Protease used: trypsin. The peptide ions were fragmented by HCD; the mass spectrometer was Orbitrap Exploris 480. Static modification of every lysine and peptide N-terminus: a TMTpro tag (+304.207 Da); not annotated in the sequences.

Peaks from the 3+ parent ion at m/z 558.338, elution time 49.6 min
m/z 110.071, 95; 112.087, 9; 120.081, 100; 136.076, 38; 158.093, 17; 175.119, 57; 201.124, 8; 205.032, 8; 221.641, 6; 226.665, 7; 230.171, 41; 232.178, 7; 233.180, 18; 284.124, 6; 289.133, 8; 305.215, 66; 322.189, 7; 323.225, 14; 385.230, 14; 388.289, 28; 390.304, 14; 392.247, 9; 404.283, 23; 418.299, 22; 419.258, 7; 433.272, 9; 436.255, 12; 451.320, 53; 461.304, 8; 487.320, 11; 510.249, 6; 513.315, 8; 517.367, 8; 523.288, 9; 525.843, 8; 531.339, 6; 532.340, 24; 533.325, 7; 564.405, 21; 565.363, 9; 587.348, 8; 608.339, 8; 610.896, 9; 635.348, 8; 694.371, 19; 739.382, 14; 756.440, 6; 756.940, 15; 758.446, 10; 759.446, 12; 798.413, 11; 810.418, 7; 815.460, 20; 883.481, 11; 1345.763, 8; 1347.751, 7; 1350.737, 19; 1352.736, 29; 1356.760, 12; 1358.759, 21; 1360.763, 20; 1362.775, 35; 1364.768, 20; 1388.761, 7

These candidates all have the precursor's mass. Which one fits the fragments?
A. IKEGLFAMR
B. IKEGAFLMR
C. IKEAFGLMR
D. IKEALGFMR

Final answer: D, IKEALGFMR. Match counts for b and y ions: 3 for A, 3 for B, 4 for C and 6 for D.

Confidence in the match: 99%
What each peak is:
112.087,R-NH3 immonium
120.081,F immonium
158.093,y1-NH3
175.119,y1
289.133,y2-NH3
305.215,tag ion
390.304,a1
418.299,b1
510.249,y4
525.843,b4^2
610.896,b6^2
694.371,y6